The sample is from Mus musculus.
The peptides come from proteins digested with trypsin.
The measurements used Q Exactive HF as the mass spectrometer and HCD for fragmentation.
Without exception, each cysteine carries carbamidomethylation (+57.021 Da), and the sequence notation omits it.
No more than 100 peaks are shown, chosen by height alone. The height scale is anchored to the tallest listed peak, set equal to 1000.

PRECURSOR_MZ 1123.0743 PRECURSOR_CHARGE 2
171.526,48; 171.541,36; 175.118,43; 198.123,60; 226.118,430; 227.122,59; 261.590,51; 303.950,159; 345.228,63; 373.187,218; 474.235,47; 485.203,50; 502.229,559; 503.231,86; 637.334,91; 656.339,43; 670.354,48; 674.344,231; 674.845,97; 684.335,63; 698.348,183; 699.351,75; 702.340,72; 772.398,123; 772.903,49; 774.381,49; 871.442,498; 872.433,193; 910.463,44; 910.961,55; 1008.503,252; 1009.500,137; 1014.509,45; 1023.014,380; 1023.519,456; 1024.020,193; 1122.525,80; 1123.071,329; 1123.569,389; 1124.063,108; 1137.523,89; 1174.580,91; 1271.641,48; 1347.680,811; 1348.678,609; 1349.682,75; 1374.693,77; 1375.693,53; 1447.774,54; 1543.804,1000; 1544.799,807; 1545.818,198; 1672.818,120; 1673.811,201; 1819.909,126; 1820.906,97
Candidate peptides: {"SLPQFEPVPLEHPHYEVAR": "99%"}
Molecular formula: C104H153N27O29 | Error: +0.6 ppm | Matched intensity: 89% | Bonds covered: 12 of 18 | Protein: Ryanodine receptor 1 (Ryr1, E9PZQ0) | Location: 1242-1260 | Protein's organism: Mus musculus | Measured neutral mass: 2244.134 Da | Order taken from the database: S1-L2, P3-Q4, P7-V8, P9-L10, Y15-E16, V17-A18
Identified fragments: 175.12 y1+ | 198.12 int. PQ-CO | 226.12 int. PQ | 227.12 int. PQ isotope | 345.23 y3+ | 373.19 int. PQF | 502.23 int. PQFE | 503.23 int. PQFE isotope | 637.33 y5+ | 674.34 y11++ | 674.85 y11++ isotope | 684.34 b6-H2O+ | 698.35 int. PQFEPV | 699.35 int. PQFEPV isotope | 702.34 b6+ | 772.40 y13++ | 772.90 y13++ isotope | 774.38 y6+ | 871.44 y7+ | 910.46 y15++ | 910.96 y15++ isotope | 1008.50 y8+ | 1009.50 y8+ isotope | 1014.51 y17-NH3++ | 1023.01 y17++ | 1023.52 y17++ isotope | 1024.02 y17++ 2nd isotope | 1123.07 parent++ | 1123.57 parent++ isotope | 1124.06 parent++ 2nd isotope | 1137.52 y9+ | 1347.68 y11+ | 1348.68 y11+ isotope | 1349.68 y11+ 2nd isotope | 1374.69 b12+ | 1375.69 b12+ isotope | 1543.80 y13+ | 1544.80 y13+ isotope | 1672.82 y14+ | 1673.81 y14+ isotope | 1819.91 y15+ | 1820.91 y15+ isotope